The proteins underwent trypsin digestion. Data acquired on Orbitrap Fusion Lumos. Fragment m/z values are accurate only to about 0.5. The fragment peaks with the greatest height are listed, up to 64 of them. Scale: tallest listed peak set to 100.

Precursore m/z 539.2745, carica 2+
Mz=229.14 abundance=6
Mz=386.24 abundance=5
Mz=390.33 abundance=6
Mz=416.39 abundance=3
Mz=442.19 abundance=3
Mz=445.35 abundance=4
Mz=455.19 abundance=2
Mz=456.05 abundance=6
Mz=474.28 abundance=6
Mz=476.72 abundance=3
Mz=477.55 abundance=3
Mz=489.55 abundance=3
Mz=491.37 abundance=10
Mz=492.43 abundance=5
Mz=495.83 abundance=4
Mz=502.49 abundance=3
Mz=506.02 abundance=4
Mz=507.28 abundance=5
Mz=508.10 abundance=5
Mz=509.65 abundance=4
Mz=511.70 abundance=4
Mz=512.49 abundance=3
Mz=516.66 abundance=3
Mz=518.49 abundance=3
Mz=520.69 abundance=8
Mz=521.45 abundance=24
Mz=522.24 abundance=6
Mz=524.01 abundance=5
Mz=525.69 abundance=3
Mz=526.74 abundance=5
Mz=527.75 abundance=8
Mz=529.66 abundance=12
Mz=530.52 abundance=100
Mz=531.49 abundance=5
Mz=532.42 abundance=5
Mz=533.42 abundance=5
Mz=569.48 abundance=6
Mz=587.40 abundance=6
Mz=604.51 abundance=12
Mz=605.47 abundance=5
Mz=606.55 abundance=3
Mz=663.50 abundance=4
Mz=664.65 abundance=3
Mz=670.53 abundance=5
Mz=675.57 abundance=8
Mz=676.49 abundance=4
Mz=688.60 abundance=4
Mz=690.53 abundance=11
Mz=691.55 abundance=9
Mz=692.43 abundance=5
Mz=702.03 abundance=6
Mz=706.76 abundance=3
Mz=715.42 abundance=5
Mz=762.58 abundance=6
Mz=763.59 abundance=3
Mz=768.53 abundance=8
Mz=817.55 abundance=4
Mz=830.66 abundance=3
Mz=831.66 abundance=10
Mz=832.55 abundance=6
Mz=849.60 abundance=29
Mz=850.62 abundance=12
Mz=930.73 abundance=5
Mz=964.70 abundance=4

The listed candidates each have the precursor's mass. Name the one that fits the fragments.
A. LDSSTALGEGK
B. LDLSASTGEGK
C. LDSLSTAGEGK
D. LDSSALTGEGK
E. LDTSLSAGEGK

D: LDSSALTGEGK. Matches (b and y ions) = 7 for A, 7 for B, 7 for C, 11 for D and 6 for E.

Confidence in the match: 0.99
Labelled peaks:
390.33  y4+
491.37  y5+ +T
604.51  y6+ +L
675.57  y7+ +A
762.58  y8+ +S
849.60  y9+ +S
964.70  y10+ +D
229.14  b2+ +LD
688.60  b7+
831.66  y9-H2O+
569.48  b6-H2O+
670.53  b7-H2O+
530.52  precursor-H2O++
605.47  y6+ iso1
676.49  y7+ iso1
763.59  y8+ iso1
850.62  y9+ iso1